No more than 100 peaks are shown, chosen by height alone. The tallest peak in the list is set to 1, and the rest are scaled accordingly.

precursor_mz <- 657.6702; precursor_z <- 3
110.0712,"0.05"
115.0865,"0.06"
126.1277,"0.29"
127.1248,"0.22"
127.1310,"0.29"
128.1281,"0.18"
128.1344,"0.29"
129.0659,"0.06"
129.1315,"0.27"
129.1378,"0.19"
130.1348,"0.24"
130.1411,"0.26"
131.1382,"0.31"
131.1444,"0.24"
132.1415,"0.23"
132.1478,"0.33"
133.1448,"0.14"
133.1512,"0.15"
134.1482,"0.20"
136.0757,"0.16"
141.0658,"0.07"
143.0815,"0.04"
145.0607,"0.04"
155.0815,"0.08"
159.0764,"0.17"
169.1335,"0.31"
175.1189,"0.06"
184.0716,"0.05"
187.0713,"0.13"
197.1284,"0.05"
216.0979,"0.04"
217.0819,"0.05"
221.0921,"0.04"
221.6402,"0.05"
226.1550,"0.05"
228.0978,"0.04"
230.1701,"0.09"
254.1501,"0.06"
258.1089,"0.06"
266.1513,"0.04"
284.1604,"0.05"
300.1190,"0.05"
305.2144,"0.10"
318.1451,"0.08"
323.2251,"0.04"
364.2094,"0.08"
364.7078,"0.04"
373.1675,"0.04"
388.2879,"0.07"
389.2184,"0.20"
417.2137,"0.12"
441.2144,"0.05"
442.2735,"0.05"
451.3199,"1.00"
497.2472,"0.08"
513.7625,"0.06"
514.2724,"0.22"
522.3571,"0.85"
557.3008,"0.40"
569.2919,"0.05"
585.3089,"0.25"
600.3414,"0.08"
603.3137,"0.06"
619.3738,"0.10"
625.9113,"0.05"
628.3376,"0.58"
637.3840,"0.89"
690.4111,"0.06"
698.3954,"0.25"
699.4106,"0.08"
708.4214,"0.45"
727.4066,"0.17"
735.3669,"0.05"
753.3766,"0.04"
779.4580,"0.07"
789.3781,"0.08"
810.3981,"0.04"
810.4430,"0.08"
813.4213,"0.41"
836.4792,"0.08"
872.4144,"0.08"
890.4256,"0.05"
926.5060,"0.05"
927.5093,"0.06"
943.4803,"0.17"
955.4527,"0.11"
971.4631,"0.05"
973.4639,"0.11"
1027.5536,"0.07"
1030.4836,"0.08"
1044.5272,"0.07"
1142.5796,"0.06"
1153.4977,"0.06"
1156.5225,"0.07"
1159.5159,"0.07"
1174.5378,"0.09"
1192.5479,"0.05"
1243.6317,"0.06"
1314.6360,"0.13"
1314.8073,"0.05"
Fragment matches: 451.3199 = y(1), 637.3840 = y(3), 522.3571 = y(2), 708.4214 = y(4), 132.1478 = tag reporter, 169.1335 = internal PV-CO, 131.1382 = tag reporter, 128.1344 = tag reporter, 127.1310 = tag reporter, 126.1277 = tag reporter, 129.1315 = tag reporter, 130.1411 = tag reporter, 585.3089 = b(6)-H2O, 131.1444 = tag reporter, 130.1348 = tag reporter, 132.1415 = tag reporter, 127.1248 = tag reporter, 134.1482 = tag reporter, 389.2184 = a(4), 129.1378 = tag reporter, 128.1281 = tag reporter, 159.0764 = internal TG, 136.0757 = Imm-Y, 133.1512 = tag reporter, 133.1448 = tag reporter, 187.0713 = internal AD, 417.2137 = b(4), 973.4639 = b(10)-H2O, 305.2144 = whole tag, 619.3738 = y(3)-H2O, 1174.5378 = b(13)-H2O, 872.4144 = b(9)-H2O, 836.4792 = y(6), 318.1451 = b(3), 789.3781 = b(8), 155.0815 = internal GP, 1030.4836 = b(11)-H2O, 779.4580 = y(5), 141.0658 = internal TG-H2O, 603.3137 = b(6), 254.1501 = internal GPV, 115.0865 = internal AA-CO, 129.0659 = internal GA, 258.1089 = internal AAD, 690.4111 = y(4)-H2O, 890.4256 = b(9), 569.2919 = internal PVSVAD, 1192.5479 = b(13), 217.0819 = internal DT, 197.1284 = internal PV, 284.1604 = internal PVS, 221.0921 = b(2), 143.0815 = internal AA, 145.0607 = internal GS, 266.1513 = internal PVS-H2O, 216.0979 = internal SGA
Proposed peptide: YGPVSVADTTGSGAADAK[TMTpro] [99%]
Modifications: a TMTpro tag on K18 | Elemental formula: C78[13C]7H136N20[15N]2O31 | Calculated monoisotopic mass: 1969.9917 Da | Mass error: -1.5 ppm | Explained intensity: 69% | Source protein: Elongation factor 1-beta (Eef1b2, A6IPG1) | Taxon: Rattus norvegicus

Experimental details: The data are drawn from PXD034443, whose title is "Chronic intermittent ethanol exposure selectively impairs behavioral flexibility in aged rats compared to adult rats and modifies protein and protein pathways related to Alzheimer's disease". This sample is of Rattus norvegicus origin. Sample details: material: hippocampus; time: young adult (8 weeks old at start); tmt mix: ethanol gavage and water gavage rats; fraction: 12. Digestion: trypsin. The data come from Q Exactive HF.